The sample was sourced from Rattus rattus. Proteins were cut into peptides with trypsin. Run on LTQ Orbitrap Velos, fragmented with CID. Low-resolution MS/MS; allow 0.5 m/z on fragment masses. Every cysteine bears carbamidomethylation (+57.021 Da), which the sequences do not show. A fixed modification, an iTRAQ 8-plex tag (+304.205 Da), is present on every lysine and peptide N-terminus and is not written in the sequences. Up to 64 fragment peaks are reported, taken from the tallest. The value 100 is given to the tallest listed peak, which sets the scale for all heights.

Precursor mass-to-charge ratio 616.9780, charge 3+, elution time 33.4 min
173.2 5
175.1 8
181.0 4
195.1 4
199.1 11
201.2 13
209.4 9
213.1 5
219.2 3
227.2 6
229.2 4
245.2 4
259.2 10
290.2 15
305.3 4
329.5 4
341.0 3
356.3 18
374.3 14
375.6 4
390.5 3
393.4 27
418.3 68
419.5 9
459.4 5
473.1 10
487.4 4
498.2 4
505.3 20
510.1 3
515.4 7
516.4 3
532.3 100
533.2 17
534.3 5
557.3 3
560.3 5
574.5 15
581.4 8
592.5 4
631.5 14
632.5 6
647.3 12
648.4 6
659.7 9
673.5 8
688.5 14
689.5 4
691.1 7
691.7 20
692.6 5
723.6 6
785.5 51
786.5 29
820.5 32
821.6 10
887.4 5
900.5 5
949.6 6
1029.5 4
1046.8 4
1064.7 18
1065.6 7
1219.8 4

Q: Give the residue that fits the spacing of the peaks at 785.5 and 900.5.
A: Gap: 115.0 | Match: aspartate (D) | Residue mass: 115.0

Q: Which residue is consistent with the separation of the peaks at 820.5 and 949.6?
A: Taking the difference yields 129.1, in agreement with glutamate (E), residue mass 129.0.

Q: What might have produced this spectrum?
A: LSSVEEDPGVNQDR
How sure: very strong, 99%

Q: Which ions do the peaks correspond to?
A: y1 175.1; y2 290.2; y7++ 393.4; y3 418.3; b2-H2O 487.4; y4 532.3; y4 iso1 533.2; b3-H2O 574.5; b8++ 581.4; b3 592.5; y5 631.5; y5 iso1 632.5; b10++ 659.7; b4-H2O 673.5; y6 688.5; y6 iso1 689.5; y7 785.5; y7 iso1 786.5; b5 820.5; b5 iso1 821.6; y8 900.5; b6 949.6; y9 1029.5; b7 1064.7; b7 iso1 1065.6

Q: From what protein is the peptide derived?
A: 3-hydroxy-3-methylglutaryl-coenzyme A reductase (Hmgcr, P51639, Rattus norvegicus), residues 382 to 395.

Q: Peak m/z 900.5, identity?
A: The peak at m/z 900.5 is y8: the last 8 residues (DPGVNQDR), charge 1+.

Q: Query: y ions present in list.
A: y1, y2, y3, y4, y5, y6, y7, y8 and y9.